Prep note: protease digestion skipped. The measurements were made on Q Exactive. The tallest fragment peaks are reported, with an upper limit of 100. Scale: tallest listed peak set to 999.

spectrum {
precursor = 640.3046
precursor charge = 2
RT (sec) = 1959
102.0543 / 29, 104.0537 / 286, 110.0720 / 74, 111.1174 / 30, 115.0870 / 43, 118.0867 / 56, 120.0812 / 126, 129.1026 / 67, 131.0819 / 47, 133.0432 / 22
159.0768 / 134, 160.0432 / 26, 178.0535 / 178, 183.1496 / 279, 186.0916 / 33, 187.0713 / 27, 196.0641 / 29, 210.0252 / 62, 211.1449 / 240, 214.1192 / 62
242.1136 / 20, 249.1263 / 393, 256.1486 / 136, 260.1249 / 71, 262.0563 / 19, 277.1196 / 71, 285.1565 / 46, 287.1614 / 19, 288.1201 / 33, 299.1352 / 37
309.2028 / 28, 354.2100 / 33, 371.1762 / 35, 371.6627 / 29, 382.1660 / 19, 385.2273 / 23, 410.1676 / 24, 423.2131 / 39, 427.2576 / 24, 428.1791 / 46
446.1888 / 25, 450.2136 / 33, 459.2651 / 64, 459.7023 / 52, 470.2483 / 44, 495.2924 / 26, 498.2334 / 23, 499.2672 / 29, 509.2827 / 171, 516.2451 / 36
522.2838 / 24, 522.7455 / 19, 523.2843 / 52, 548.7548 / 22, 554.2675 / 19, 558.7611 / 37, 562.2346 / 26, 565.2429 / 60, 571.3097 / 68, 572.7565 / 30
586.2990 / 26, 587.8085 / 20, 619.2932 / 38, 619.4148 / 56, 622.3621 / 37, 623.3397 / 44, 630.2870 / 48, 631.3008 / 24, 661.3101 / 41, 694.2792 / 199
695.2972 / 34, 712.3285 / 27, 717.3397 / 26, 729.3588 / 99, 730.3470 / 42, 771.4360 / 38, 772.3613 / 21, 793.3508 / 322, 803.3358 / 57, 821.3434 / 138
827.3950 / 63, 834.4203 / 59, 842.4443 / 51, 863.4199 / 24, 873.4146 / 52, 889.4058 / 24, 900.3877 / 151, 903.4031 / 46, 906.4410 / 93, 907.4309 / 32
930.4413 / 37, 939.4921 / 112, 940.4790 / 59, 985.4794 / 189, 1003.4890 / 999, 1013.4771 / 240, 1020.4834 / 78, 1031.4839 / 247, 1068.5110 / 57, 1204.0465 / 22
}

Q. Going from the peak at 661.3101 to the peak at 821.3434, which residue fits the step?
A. The gap comes to 160.0333. The residue that fits is cysteine (C) with carbamidomethylation, residue mass 160.0306.

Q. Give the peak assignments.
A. 118.0867: y1 | 249.1263: y2 | 459.2651: y4 | 619.2932: y5 | 834.4203: y7 | 1020.4834: y9 | 159.0768: b2 | 260.1249: b3 | 446.1888: b5 | 661.3101: b7 | 821.3434: b8 | 459.7023: b9++ | 1031.4839: b10 | 516.2451: b10++ | 242.1136: b3-H2O | 299.1352: b4-H2O | 428.1791: b5-H2O | 803.3358: b8-H2O | 900.3877: b9-H2O | 1013.4771: b10-H2O | 572.7565: b11-H2O++ | 131.0819: a2 | 793.3508: a8 | 1003.4890: a10 | 631.3008: precursor-H2O++ | 288.1201: internal-TGE | 371.1762: internal-C[Carbamidomethyl]PL | 499.2672: internal-KC[Carbamidomethyl]PL | 102.0543: imm. E | 104.0537: imm. M | 133.0432: imm. C(cam)

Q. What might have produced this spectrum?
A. TGTGESKC[Carbamidomethyl]PLMV
Conf.: 0.99

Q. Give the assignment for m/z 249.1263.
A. m/z 249.1263 represents y2, namely the last 2 residues (MV), charge 1+.